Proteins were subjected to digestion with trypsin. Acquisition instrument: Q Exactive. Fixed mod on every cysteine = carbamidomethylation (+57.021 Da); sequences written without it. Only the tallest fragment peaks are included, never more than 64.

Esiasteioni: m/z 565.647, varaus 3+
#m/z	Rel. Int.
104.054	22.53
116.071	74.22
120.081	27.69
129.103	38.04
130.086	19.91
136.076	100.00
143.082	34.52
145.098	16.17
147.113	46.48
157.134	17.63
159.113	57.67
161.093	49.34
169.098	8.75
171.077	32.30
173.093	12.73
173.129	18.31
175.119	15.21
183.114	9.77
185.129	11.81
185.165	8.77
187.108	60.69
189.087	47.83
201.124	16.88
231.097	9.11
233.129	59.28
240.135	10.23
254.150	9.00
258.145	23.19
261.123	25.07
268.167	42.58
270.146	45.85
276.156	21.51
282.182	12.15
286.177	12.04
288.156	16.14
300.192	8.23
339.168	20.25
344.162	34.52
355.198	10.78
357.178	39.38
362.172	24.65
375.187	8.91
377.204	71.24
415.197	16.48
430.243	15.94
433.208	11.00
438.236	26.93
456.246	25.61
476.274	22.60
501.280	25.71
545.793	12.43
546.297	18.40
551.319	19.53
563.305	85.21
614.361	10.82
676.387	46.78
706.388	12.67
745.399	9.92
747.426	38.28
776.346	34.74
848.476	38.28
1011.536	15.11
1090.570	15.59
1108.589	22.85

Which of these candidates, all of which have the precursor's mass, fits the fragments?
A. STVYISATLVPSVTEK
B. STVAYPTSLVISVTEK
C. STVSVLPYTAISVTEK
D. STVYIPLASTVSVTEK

Answer: C (STVSVLPYTAISVTEK). For the b and y ions, the match counts are 7 for A, 8 for B, 13 for C and 7 for D.

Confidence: 0.99
Peak assignments: y1-H2O at 129.103 | y1-NH3 at 130.086 | immonium Y at 136.076 | int TA-CO at 145.098 | y1 at 147.113 | int AI-CO at 157.134 | int VS-CO at 159.113 | a2 at 161.093 | int VS-H2O at 169.098 | b2-H2O at 171.077 | int TA at 173.093 | int TV-CO at 173.129 | int TV-H2O at 183.114 | int AI at 185.129 | int VS at 187.108 | b2 at 189.087 | int TV at 201.124 | int TE at 231.097 | int PY-CO at 233.129 | y2-H2O at 258.145 | int PY at 261.123 | int VSV-H2O at 268.167 | b3-H2O at 270.146 | y2 at 276.156 | int SVL-H2O at 282.182 | int VSV at 286.177 | b3 at 288.156 | int SVL at 300.192 | int PYT-H2O at 344.162 | b4-H2O at 357.178 | int PYT at 362.172 | b4 at 375.187 | y3 at 377.204 | int PYTA at 433.208 | b5-H2O at 456.246 | y4 at 476.274 | y10-H2O++ at 545.793 | int PYTAI at 546.297 | y5 at 563.305 | y6 at 676.387 | y7 at 747.426 | y8 at 848.476 | y9 at 1011.536 | y10-H2O at 1090.570 | y10 at 1108.589